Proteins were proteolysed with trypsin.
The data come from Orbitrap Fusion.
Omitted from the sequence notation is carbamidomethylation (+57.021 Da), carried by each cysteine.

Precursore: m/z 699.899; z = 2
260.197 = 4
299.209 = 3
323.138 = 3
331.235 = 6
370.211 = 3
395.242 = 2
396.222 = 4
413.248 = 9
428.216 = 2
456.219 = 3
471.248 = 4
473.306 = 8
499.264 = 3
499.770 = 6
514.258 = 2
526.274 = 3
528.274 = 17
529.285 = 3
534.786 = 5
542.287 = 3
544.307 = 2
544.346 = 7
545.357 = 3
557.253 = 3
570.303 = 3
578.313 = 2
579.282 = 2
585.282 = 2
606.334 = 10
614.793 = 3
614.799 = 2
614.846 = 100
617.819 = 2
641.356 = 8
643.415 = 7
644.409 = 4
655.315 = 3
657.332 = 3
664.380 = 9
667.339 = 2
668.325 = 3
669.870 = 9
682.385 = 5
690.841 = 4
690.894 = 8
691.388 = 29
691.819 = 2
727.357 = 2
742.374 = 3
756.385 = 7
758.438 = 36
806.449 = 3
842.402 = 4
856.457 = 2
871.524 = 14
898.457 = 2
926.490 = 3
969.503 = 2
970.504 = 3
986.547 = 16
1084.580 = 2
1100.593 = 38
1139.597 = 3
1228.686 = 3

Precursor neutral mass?
1397.783 Da, which is the difference m/z − 1.00728 multiplied by 2.

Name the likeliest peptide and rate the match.
AVKNDIDVAAAALK (prob. 99%)

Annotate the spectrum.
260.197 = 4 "y2"
299.209 = 3 "b3"
323.138 = 3 "?"
331.235 = 6 "y3"
370.211 = 3 "?"
395.242 = 2 "b4-H2O"
396.222 = 4 "b4-NH3"
413.248 = 9 "b4"
428.216 = 2 "?"
456.219 = 3 "?"
471.248 = 4 "?"
473.306 = 8 "y5"
499.264 = 3 "b10 2+"
499.770 = 6 "?"
514.258 = 2 "?"
526.274 = 3 "b11-NH3 2+"
528.274 = 17 "b5"
529.285 = 3 "?"
534.786 = 5 "b11 2+"
542.287 = 3 "y11-NH3 2+"
544.307 = 2 "?"
544.346 = 7 "y6"
545.357 = 3 "?"
557.253 = 3 "?"
570.303 = 3 "b12 2+"
578.313 = 2 "?"
579.282 = 2 "?"
585.282 = 2 "?"
606.334 = 10 "y12-NH3 2+"
614.793 = 3 "?"
614.799 = 2 "?"
614.846 = 100 "y12 2+"
617.819 = 2 "?"
641.356 = 8 "b6"
643.415 = 7 "y7"
644.409 = 4 "?"
655.315 = 3 "?"
657.332 = 3 "?"
664.380 = 9 "y13 2+"
667.339 = 2 "?"
668.325 = 3 "?"
669.870 = 9 "?"
682.385 = 5 "?"
690.841 = 4 "?"
690.894 = 8 "precursor-H2O 2+"
691.388 = 29 "precursor-NH3 2+"
691.819 = 2 "?"
727.357 = 2 "?"
742.374 = 3 "?"
756.385 = 7 "b7"
758.438 = 36 "y8"
806.449 = 3 "?"
842.402 = 4 "?"
856.457 = 2 "?"
871.524 = 14 "y9"
898.457 = 2 "?"
926.490 = 3 "b9"
969.503 = 2 "?"
970.504 = 3 "?"
986.547 = 16 "y10"
1084.580 = 2 "?"
1100.593 = 38 "y11"
1139.597 = 3 "b12"
1228.686 = 3 "y12"